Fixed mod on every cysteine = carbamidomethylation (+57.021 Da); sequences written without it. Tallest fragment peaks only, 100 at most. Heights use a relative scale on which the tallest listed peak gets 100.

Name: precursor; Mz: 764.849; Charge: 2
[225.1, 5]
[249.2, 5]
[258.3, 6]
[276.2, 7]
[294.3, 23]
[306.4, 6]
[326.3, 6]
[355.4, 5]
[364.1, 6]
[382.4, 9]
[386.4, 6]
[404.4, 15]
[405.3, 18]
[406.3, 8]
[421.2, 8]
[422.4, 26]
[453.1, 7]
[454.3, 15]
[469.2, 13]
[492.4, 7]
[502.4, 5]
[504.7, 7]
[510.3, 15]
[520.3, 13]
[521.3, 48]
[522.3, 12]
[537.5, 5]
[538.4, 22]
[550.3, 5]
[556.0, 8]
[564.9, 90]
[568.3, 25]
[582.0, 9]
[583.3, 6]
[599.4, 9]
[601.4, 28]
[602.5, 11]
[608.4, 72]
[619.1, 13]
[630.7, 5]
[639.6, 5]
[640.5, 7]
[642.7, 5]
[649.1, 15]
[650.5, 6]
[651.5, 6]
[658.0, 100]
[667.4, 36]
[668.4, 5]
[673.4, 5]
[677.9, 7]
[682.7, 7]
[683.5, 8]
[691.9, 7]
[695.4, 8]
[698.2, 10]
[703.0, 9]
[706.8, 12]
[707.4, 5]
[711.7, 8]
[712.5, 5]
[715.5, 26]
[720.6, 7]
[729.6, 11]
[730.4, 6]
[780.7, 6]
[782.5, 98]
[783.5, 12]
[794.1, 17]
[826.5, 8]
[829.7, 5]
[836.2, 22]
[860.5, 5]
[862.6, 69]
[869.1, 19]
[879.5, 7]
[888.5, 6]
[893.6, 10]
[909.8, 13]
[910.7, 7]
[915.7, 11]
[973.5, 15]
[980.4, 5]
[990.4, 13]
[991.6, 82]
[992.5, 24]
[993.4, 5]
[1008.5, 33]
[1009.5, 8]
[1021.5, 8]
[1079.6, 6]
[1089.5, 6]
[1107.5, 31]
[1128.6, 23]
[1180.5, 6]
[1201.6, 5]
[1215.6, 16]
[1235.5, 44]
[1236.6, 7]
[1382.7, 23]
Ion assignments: 276.2: y_2-H2O, 294.3: y_2, 404.4: y_3-H2O, 405.3: y_3-NH3, 422.4: y_3, 510.3: a_5, 520.3: b_5-H2O, 521.3: y_4, 522.3: y_4 13C, 538.4: b_5, 556.0: y_9-H2O++, 564.9: y_9++, 608.4: y_10++, 650.5: y_5, 658.0: y_11++, 667.4: b_6, 668.4: b_6 13C, 715.5: y_12++, 782.5: b_7, 783.5: b_7 13C, 862.6: y_7, 879.5: b_8, 973.5: y_8-H2O, 991.6: y_8, 992.5: y_8 13C, 1008.5: b_9, 1009.5: b_9 13C, 1079.6: a_10, 1107.5: b_10, 1128.6: y_9, 1215.6: y_10, 1235.5: b_11, 1236.6: b_11 13C, 1382.7: b_12
Sequence: VDVSHEDPEVQFK, 0.99
Mods: none; Calculated monoisotopic mass: 1527.7205 Da; Cleavages seen: 12 of 12; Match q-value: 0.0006; Source protein: Immunoglobulin heavy constant gamma 3 (IGHG3, P01860); Organism: Homo sapiens; Neutral mass: 1527.683 Da; Termini: one end was not made by the enzyme; Order not fixed by the main ion series: none

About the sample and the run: The sample under study is from Homo sapiens. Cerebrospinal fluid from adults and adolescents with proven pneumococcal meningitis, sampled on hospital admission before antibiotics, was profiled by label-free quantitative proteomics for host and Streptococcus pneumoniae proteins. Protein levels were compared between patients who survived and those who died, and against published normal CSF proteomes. Recorded for this sample: material: cerebrospinal fluid; clinical group: pneumococcal meningitis; time: hospital admission, before antibiotics. The protease used was trypsin. Acquisition details: instrument LTQ Orbitrap, fragmentation CID. Fragment m/z values are accurate only to about 0.5.